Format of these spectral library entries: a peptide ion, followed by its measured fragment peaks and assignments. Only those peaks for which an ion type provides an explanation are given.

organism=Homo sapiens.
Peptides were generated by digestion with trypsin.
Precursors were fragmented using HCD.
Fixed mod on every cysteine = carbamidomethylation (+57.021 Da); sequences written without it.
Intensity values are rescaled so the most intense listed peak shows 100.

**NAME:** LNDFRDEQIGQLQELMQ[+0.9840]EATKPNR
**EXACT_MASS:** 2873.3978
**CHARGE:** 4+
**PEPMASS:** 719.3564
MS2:
peak_mz=101.072; y=40; ann=immonium Q
peak_mz=120.081; y=58; ann=immonium F
peak_mz=175.119; y=29; ann=y1
peak_mz=186.088; y=36; ann=internal-GQ
peak_mz=228.134; y=30; ann=b2
peak_mz=242.150; y=24; ann=internal-QI
peak_mz=258.109; y=22; ann=internal-EQ
peak_mz=299.172; y=23; ann=internal-QIG
peak_mz=386.215; y=76; ann=y3
peak_mz=509.734; y=30; ann=b8 2+
peak_mz=538.266; y=27; ann=y9 2+
peak_mz=594.806; y=29; ann=y10 2+
peak_mz=615.357; y=26; ann=y5
peak_mz=659.327; y=58; ann=y11 2+
peak_mz=686.395; y=30; ann=y6
peak_mz=714.353; y=22; ann=y12-H2O 2+
peak_mz=723.355; y=56; ann=y12 2+
peak_mz=779.902; y=49; ann=y13 2+
peak_mz=815.435; y=36; ann=y7
peak_mz=872.441; y=57; ann=y15 2+
peak_mz=890.404; y=27; ann=b7
peak_mz=944.481; y=41; ann=y8
peak_mz=1018.460; y=100; ann=b8
peak_mz=1075.521; y=41; ann=y9
peak_mz=1188.599; y=34; ann=y10
peak_mz=1317.643; y=33; ann=y11
Confidence: confident